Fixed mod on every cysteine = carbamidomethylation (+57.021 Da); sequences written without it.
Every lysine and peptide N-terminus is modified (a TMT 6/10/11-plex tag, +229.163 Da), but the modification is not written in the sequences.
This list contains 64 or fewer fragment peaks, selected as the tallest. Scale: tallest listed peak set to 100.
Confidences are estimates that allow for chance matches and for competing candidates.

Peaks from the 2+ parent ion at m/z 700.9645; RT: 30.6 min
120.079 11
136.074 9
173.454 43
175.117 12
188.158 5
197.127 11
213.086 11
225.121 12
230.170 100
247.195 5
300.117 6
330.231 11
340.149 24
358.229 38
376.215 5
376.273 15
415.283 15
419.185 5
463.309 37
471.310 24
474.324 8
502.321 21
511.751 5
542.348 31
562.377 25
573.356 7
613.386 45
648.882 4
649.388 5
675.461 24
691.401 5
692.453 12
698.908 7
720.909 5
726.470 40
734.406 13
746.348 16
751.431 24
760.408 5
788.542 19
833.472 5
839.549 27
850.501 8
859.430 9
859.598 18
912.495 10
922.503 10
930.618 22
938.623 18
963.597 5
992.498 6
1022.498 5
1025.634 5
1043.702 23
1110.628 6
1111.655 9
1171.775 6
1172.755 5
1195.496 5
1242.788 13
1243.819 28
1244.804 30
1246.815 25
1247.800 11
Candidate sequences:
1. QLAALLVSK, probability 99%
Mods: only the fixed ones; Chemical formula: C59[13C]8H119N13[15N]2O16; Theoretical neutral mass: 1399.9168 Da; Explained intensity: 50%; Bond coverage: 8 of 8; Observed mass: 1399.914 Da
Annotated peaks:
376.273	y1
463.309	y2
562.377	y3
675.461	y4
788.542	y5
930.618	y7
1043.702	y8
358.229	b1
471.310	b2
542.348	b3
613.386	b4
726.470	b5
839.549	b6
938.623	b7
330.231	a1
692.453	prec-NH3^2
230.170	tag ion

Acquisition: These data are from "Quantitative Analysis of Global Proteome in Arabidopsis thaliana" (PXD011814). Sample: Arabidopsis thaliana. Experimental condition: material: seedling. Digestion of the proteins employed trypsin. Spectra were acquired by HCD fragmentation; the instrument was Q Exactive.